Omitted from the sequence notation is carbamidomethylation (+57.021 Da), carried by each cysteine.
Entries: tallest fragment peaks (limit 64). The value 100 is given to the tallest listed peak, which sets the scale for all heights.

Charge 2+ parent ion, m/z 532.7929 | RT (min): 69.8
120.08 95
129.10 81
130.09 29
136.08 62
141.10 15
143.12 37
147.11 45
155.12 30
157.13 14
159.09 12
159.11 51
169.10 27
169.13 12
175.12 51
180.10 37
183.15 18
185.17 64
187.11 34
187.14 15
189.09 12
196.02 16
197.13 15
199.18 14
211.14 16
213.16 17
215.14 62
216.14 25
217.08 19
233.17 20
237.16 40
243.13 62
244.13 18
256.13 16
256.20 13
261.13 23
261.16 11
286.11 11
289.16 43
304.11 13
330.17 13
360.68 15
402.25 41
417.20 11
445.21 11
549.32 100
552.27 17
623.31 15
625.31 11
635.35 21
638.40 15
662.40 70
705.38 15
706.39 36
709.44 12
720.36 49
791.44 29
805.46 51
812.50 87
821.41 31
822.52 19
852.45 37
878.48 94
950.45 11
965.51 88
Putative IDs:
* VSSELFIGGR 0.99
Mods: none | Calculated mass: 1063.5662 Da | Precursor mass error: +4.7 ppm | Source protein: Ig-like domain-containing protein (A0A8R2DJ77) | Organism: Bombyx mori
Peak labels:
ion	m/z
y1	175.12
y3	289.16
y4	402.25
y5	549.32
y6	662.40
y7	791.44
y8	878.48
y9	965.51
b2	187.11
b2-H2O	169.10
b3-H2O	256.13
a2	159.11
internal SSE-H2O	286.11
internal SSE	304.11
internal SEL	330.17
internal SSEL	417.20
imm. F	120.08

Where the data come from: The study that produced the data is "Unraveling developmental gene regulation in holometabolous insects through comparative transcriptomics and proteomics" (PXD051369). In terms of species, the sample is from Bombyx mori. Recorded for this sample: material: whole animal; time: pupa, day 3 post-pupation; stage: pupa. The protease here was trypsin. Recorded with HCD fragmentation (instrument: Orbitrap Exploris 480).